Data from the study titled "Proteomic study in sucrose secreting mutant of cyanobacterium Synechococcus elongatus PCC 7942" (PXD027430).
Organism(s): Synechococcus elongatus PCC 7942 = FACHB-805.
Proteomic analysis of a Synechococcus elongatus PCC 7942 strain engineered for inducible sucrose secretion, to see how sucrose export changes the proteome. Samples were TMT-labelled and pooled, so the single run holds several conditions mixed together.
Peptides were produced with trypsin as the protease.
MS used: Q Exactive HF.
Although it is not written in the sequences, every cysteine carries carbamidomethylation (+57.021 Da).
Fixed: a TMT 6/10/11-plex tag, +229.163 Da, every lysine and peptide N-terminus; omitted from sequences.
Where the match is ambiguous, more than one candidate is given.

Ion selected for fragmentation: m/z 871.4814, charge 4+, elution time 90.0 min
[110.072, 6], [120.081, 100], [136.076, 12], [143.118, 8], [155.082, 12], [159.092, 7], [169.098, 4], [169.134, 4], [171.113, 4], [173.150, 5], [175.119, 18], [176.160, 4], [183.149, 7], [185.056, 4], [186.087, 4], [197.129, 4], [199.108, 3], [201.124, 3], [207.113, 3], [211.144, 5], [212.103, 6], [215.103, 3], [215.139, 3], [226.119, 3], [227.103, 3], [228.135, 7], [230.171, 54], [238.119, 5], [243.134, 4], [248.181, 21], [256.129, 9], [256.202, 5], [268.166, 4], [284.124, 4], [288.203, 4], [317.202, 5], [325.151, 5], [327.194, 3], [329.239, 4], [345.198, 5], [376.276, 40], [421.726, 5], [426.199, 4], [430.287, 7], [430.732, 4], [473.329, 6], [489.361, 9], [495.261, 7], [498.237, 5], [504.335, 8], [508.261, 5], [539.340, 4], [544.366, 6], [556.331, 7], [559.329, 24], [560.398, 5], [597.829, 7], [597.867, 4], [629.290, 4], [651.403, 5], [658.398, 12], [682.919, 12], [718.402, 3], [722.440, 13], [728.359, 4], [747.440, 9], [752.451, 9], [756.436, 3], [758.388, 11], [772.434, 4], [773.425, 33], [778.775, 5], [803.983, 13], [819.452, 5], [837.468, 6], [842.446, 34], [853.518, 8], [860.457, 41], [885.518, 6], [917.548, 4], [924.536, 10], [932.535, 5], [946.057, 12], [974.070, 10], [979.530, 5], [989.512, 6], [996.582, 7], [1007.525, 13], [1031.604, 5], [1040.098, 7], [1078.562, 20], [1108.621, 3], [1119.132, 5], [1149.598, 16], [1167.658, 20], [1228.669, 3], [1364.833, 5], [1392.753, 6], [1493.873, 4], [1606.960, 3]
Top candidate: SIEVDSFAAPGTSTGQVIEGLKDAFQK [0.99]
Mass error: +1.5 ppm | Explained intensity: 67% | Cleavages seen: 24 of 26
Peak identities:
376.276	y1 +K
504.335	y2 +Q
651.403	y3 +F
722.440	y4 +A
837.468	y5 +D
597.867	y6^2+ +K
1364.833	y8 +GL
682.919	y8^2+
1493.873	y9 +E
747.440	y9^2+
1606.960	y10 +I
803.983	y10^2+
853.518	y11^2+ +V
917.548	y12^2+ +Q
946.057	y13^2+ +G
996.582	y14^2+ +T
1040.098	y15^2+ +S
1119.132	y17^2+ +GT
1167.658	y18^2+ +P
778.775	y18^3+
317.202	b1 +S
430.287	b2 +I
559.329	b3 +E
658.398	b4 +V
773.425	b5 +D
860.457	b6 +S
1007.525	b7 +F
1078.562	b8 +A
1149.598	b9 +A
819.452	y5-H2O
842.446	b6-H2O
989.512	b7-H2O
979.530	a7
143.118	int GL-CO
155.082	int PG
169.098	int AP
171.113	int GL
186.087	int GQ
215.103	int VD
215.139	int IE-CO
226.119	int APG
228.135	int QV
238.119	int PGT-H2O
243.134	int IE
256.129	int PGT
120.081	F immonium
230.171	tag ion